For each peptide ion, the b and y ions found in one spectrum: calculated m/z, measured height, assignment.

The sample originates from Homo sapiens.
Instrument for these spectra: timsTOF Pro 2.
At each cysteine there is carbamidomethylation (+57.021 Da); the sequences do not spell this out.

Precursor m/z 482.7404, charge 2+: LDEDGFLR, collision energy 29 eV
288.203 32 y2
435.271 33 y3
492.293 47 y4
530.209 13 b5
607.320 42 y5
736.362 66 y6
851.389 100 y7

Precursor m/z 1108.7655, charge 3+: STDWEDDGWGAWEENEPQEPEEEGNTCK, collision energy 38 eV
532.222 60 y9(2+)
579.255 100 y5
619.236 42 b5
708.298 32 y6
709.299 71 y12(2+)
906.311 43 b8
959.884 50 y16(2+)
1052.924 40 y17(2+)
1063.436 78 y9
1092.391 54 b9
1116.953 68 y19(2+)
1149.412 46 b10
1209.993 41 y20(2+)
1220.449 41 b11
1296.017 52 y22(2+)
1406.528 26 b12
1418.052 73 y24(2+)

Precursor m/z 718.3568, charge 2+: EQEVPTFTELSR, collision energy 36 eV
258.108 56 b2
262.151 26 y2
375.235 40 y3
387.151 100 b3
486.219 17 b4
504.278 47 y4
605.325 31 y5
752.394 29 y6
853.441 30 y7
950.494 80 y8
1049.563 15 y9
1061.479 25 b9
1178.605 28 y10

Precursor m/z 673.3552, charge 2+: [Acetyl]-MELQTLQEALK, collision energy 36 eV
260.197 100 y2
303.101 62 b2
331.234 69 y3
416.185 40 b3
460.277 43 y4
588.335 97 y5
645.291 81 b5
701.419 68 y6
802.467 53 y7
930.525 57 y8
1015.477 42 b8
1043.609 29 y9
1172.652 52 y10